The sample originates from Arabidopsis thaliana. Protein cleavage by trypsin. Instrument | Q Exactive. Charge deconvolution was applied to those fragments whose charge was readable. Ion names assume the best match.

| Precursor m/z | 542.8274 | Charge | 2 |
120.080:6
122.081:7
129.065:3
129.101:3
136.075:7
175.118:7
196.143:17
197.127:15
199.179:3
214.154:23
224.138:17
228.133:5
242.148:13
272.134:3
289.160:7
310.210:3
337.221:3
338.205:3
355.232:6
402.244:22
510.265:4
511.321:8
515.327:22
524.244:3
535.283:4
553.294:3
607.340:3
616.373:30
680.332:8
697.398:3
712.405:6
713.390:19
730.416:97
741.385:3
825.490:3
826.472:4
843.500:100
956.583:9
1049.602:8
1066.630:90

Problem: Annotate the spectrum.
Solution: y1 +R at 175.118, y2 +N at 289.160, y3 +L at 402.244, y4 +L at 515.327, y5 +T at 616.373, y6 +N at 730.416, y7 +I at 843.500, y8 +L at 956.583, b2 +QL at 242.148, b3 +I at 355.232, y2-NH3 at 272.134, y6-H2O at 712.405, y6-NH3 at 713.390, y7-H2O at 825.490, y7-NH3 at 826.472, b2-H2O at 224.138, b3-H2O at 337.221, b3-NH3 at 338.205, b5-NH3 at 553.294, a2 at 214.154, IN internal at 228.133

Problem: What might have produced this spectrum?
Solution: QLINTLLNR
Chance of being right: 0.99

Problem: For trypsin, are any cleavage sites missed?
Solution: No, none.

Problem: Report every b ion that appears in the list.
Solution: b2 and b3.

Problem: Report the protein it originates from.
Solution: Phototropin-2 (PHOT2, P93025), residues 835 to 843 (other genes whose proteins hold it: 1).

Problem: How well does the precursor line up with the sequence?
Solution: +0.2 ppm, based on a calculated m/z of 542.8273.